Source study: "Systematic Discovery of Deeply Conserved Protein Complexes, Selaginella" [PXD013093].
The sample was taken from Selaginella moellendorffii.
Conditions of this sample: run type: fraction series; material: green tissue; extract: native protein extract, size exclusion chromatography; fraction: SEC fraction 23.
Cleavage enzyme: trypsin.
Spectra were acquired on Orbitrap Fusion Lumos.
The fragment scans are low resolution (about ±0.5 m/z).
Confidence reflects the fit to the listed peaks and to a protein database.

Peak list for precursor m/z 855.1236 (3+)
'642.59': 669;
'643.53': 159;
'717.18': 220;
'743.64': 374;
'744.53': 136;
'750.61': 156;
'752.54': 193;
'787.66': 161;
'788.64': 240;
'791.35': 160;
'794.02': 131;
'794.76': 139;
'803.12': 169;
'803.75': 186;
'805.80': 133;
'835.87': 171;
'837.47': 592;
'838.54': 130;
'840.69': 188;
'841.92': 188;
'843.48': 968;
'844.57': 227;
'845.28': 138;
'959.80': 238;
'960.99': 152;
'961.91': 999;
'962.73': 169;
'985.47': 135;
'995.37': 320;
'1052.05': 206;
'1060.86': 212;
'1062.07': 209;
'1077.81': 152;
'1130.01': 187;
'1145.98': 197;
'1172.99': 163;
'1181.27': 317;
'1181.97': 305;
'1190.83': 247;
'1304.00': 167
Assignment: IAASTIEYEVLLEATTDTPGTVLR
Estimated confidence: 90%
Runners-up: -
PTMs: none
Theoretical neutral mass: 2562.3429 Da
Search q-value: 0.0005
Peak labels:
'642.59': 669 "y6";
'643.53': 159 "y6 iso1";
'717.18': 220 "b13(2+)";
'743.64': 374 "y7";
'744.53': 136 "y7 iso1";
'750.61': 156 "unknown";
'752.54': 193 "b14(2+)";
'787.66': 161 "unknown";
'788.64': 240 "unknown";
'791.35': 160 "unknown";
'794.02': 131 "unknown";
'794.76': 139 "unknown";
'803.12': 169 "b15(2+)";
'803.75': 186 "unknown";
'805.80': 133 "unknown";
'835.87': 171 "unknown";
'837.47': 592 "unknown";
'838.54': 130 "unknown";
'840.69': 188 "unknown";
'841.92': 188 "unknown";
'843.48': 968 "unknown";
'844.57': 227 "unknown";
'845.28': 138 "unknown";
'959.80': 238 "y9";
'960.99': 152 "y9 iso1";
'961.91': 999 "b18(2+)";
'962.73': 169 "unknown";
'985.47': 135 "unknown";
'995.37': 320 "y18-H2O(2+)";
'1052.05': 206 "unknown";
'1060.86': 212 "y19(2+) or y10";
'1062.07': 209 "unknown";
'1077.81': 152 "b10";
'1130.01': 187 "unknown";
'1145.98': 197 "unknown";
'1172.99': 163 "unknown";
'1181.27': 317 "y22-H2O(2+)";
'1181.97': 305 "unknown";
'1190.83': 247 "b11";
'1304.00': 167 "b12"